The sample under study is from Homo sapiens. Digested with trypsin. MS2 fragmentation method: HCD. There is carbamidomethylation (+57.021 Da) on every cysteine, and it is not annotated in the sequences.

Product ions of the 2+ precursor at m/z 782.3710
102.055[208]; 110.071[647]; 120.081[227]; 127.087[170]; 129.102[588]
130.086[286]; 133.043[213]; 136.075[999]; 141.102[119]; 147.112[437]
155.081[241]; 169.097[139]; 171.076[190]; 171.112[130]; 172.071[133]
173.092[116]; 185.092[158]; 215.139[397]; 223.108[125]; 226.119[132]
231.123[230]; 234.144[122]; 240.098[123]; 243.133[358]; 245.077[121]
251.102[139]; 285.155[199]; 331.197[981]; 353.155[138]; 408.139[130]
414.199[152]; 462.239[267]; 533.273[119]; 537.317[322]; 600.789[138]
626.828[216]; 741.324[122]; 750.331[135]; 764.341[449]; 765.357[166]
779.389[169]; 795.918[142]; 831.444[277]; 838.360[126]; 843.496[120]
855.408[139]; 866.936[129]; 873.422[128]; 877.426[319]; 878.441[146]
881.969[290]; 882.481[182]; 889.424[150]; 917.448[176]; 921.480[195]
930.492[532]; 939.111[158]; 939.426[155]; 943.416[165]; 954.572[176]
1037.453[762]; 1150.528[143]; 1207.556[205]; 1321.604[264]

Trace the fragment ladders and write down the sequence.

For precursor m/z 782.3710 and charge 2+: neutral mass 1562.727 Da.

y ions read from the C-terminal end; the starting point is water plus a proton (19.018):
y1 147.112: +128.094 = K
y2 234.144: +87.032 = S
y3 331.197: +97.053 = P
y4 462.239: +131.042 = M
y5 533.273: +71.034 = A
y7 764.341: +231.068 = tentatively A + C(+57.02), order unknown
y8 877.426: +113.085 = L/I
y9 1037.453: +160.027 = C(+57.02)
y10 1150.528: +113.075 = L/I
y11 1207.556: +57.028 = G
y12 1321.604: +114.048 = N
From: last y ion; to: whole peptide (MH+); difference: 242.13 = tentatively E + L/I, or K + N, order unknown

b series | from N-terminus | start H+ (1.007):
b2 243.133: +242.126 = tentatively E + L/I, or K + N, order unknown
b4 414.199: +171.066 = tentatively G + N, order unknown

These steps get as far as <gap 242.126>NGLCL<gap 231.068>AMPSK, leaving the gaps open. L = Leu or Ile.

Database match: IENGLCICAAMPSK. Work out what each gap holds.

Gap 242.126 -> IE (242.127)
Gap 231.068 -> C[Carbamidomethyl]A (231.068)
Total: 1562.726 Da calculated, 1562.727 Da from the precursor.

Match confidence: 99%
Annotation: y3 = 331.197; y9 = 1037.453; y1-H2O = 129.102; y7 = 764.341; y1 = 147.112; a2 = 215.139; b2 = 243.133; y8 = 877.426; y1-NH3 = 130.086; y4 = 462.239; y12 = 1321.604; imm. C(cam) = 133.043; imm. E = 102.055; y11 = 1207.556; int. NGL = 285.155; b4 = 414.199; y10 = 1150.528; y2 = 234.144; y5 = 533.273